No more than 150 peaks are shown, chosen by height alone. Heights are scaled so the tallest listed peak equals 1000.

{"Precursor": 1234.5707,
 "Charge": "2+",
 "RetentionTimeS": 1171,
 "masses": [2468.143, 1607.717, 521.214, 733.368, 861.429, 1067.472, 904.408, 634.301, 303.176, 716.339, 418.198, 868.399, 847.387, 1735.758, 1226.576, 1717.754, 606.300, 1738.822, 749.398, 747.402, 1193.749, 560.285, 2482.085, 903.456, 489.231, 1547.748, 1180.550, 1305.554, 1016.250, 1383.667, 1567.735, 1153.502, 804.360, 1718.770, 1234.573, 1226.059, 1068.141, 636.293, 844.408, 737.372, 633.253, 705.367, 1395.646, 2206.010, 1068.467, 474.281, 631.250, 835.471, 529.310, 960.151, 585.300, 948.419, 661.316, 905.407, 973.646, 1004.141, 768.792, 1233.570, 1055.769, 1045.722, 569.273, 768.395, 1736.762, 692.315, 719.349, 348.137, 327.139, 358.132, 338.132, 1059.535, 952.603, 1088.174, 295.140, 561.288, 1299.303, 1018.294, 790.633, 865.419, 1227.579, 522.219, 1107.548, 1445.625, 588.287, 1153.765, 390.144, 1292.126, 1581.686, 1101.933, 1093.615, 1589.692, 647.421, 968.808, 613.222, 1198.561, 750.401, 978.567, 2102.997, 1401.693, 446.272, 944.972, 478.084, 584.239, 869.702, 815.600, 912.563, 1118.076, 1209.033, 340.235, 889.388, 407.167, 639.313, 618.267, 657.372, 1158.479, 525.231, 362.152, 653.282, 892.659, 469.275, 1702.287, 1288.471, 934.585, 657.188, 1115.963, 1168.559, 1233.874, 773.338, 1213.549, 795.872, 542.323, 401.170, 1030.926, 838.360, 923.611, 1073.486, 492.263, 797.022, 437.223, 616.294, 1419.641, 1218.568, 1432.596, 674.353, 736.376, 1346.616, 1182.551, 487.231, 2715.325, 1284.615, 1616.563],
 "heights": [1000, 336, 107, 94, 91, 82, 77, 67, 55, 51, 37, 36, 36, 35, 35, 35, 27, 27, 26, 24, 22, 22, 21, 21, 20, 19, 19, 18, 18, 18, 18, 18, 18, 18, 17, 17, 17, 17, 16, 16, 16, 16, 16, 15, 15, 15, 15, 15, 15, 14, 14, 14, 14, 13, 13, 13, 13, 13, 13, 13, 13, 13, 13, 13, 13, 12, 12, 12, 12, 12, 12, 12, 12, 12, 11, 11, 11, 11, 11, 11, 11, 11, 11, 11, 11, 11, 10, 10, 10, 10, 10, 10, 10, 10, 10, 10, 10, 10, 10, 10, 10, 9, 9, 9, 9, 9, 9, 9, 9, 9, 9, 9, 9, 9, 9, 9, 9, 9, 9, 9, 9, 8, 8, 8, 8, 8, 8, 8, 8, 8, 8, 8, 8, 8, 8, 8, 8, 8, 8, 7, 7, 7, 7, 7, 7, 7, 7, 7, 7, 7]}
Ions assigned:
* 303.176 = y3 +GAR
* 418.198 = y4 +N(deam)
* 489.231 = y5 +A
* 560.285 = y6 +A
* 661.316 = y7 +T
* 847.387 = y9 +GE
* 904.408 = y10 +G
* 1067.472 = y11 +Y
* 1180.550 = y12 +I
* 1395.646 = y14 +NT
* 1607.717 = y16 +PD
* 804.360 = y16(2+)
* 1735.758 = y17 +Q
* 868.399 = y17(2+)
* 521.214 = b4
* 634.301 = b5 +L
* 733.368 = b6 +V
* 861.429 = b7 +Q
* 1073.486 = b9 +PD
* 1401.693 = b12 +NTI
* 401.170 = y4-NH3
* 773.338 = y8-NH3
* 525.231 = y11-H2O(2+)
* 1589.692 = y16-H2O
* 1717.754 = y17-H2O
* 1168.559 = y22-H2O(2+)
* 616.294 = b5-H2O
* 716.339 = b6-NH3
* 844.408 = b7-NH3
* 1383.667 = b12-H2O
* 2206.010 = b21-NH3
* 606.300 = a5
* 705.367 = a6
* 1226.059 = precursor-NH3(2+)
* 1234.573 = precursor(2+)
* 2468.143 = precursor
* 469.275 = int. QLVQ
* 522.219 = b4 13C
* 561.288 = y6 13C
* 905.407 = y10 13C
* 1068.467 = y11 13C
* 1718.770 = y17-H2O 13C
* 1736.762 = y17 13C
Matches:
  NFMQLVQPDNTIYGGETAAN(deam)GAR [0.99]
Precursor mass error: -6.9 ppm; Intensity explained: 67%; Bonds covered: 14 of 22

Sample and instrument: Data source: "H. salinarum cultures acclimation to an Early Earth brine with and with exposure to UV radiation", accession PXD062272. Sample source (organism): Halobacterium salinarum NRC-1. Sample details: strain: NRC-1; material: cell envelope extract; extract: cell envelope proteins, tryptic digest. Enzyme: trypsin. Data were collected on maXis.